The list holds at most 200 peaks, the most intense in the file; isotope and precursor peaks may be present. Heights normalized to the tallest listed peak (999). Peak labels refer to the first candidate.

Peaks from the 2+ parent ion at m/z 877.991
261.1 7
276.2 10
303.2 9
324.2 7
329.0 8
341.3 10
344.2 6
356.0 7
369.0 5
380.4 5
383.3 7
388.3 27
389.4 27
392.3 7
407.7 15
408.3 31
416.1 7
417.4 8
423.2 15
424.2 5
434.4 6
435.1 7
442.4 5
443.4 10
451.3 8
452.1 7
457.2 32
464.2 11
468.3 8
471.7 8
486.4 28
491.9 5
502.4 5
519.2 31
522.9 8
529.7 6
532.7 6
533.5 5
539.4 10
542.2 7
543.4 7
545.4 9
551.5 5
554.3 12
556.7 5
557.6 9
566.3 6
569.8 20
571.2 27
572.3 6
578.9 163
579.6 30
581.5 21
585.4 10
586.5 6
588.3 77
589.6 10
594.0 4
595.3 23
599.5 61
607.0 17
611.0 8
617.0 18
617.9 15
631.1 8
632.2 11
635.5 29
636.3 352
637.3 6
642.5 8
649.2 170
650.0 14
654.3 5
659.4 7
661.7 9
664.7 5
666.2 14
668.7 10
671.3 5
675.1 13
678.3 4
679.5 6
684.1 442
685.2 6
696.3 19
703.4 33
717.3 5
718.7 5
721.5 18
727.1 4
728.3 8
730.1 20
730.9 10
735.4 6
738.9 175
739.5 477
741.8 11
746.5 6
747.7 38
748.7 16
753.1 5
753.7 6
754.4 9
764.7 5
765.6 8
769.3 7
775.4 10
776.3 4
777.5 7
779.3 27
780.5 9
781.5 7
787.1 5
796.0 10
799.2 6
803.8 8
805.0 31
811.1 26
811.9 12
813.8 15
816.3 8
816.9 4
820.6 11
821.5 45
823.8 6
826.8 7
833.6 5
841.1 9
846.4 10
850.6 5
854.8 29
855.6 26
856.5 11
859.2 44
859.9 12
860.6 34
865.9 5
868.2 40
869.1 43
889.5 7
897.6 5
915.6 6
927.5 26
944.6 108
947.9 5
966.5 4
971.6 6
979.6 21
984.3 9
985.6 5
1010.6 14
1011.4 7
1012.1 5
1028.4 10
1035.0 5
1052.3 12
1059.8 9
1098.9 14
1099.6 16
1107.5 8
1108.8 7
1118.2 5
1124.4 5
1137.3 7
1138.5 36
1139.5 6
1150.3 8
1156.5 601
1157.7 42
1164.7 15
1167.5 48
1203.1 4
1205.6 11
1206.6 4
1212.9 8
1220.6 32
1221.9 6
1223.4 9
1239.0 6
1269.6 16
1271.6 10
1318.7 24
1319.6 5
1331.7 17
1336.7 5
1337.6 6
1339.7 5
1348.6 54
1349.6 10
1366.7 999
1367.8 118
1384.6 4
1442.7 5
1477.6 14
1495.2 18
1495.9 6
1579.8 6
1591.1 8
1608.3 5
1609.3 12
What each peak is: y3 at 388.3; b3 at 389.4; b4 at 486.4; y10^2+ at 578.9; y5 at 588.3; b5 at 599.5; y11^2+ at 635.5; y12^2+ at 684.1; y6 at 703.4; y13-H2O^2+ at 738.9; b14^2+ at 805.0; y14^2+ at 821.5; p-H2O^2+ at 869.1; y8-NH3 at 927.5; y8 at 944.6; y10-H2O at 1138.5; y10-H2O isotope at 1139.5; y10 at 1156.5; y10 isotope at 1157.7; b10 at 1167.5; b11-H2O at 1220.6; y12 at 1366.7; y12 isotope at 1367.8
Sequence: IFQPLPDQIDAEKIK - near certain
Share of listed intensity explained: 53%
Taxon: Acetobacterium wieringae
Precursor neutral mass: 1753.967 Da
Termini: one end was not made by the enzyme
Residues whose order the peaks leave open: F2-Q3, P6-D7, Q8-I9, A11-E12, K13-I14

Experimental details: The study's record names Acetobacterium wieringae and Anaerotignum neopropionicum DSM 3847. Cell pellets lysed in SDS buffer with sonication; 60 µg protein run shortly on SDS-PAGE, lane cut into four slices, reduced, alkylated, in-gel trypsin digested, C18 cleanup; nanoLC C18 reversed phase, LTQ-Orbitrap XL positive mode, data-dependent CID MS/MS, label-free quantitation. Enzyme used for proteolysis: trypsin. Fragmented using CID. Expect fragment mass errors of up to 0.5 m/z.